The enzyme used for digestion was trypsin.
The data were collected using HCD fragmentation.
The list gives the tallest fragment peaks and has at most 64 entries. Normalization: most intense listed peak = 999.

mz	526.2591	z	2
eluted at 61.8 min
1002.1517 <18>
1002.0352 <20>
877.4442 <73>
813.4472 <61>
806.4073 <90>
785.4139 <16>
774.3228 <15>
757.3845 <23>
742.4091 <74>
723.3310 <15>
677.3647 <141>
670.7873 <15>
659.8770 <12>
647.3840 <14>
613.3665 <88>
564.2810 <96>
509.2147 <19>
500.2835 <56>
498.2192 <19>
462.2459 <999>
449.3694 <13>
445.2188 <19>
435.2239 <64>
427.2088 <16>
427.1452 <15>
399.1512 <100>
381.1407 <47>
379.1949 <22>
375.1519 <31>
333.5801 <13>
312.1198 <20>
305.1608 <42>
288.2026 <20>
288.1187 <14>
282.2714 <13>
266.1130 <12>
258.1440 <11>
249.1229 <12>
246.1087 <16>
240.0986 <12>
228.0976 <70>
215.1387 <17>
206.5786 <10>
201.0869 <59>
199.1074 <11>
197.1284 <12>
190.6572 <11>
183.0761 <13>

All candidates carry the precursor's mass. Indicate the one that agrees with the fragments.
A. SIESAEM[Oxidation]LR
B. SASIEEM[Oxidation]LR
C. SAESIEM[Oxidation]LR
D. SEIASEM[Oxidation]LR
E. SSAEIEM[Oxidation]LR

It is E, SSAEIEM[Oxidation]LR.

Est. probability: 0.99
Explained peaks: y5+ at 677.36; y4+ at 564.28; y6+ at 806.41; y5-CH4SO+ at 613.37; y6-CH4SO+ at 742.41; y7+ at 877.44; b3-H2O+ at 228.10; y7-CH4SO+ at 813.45; y4-CH4SO+ at 500.28; b4+ at 375.15; y2+ at 288.20; b3+ at 246.11; SAE internal at 288.12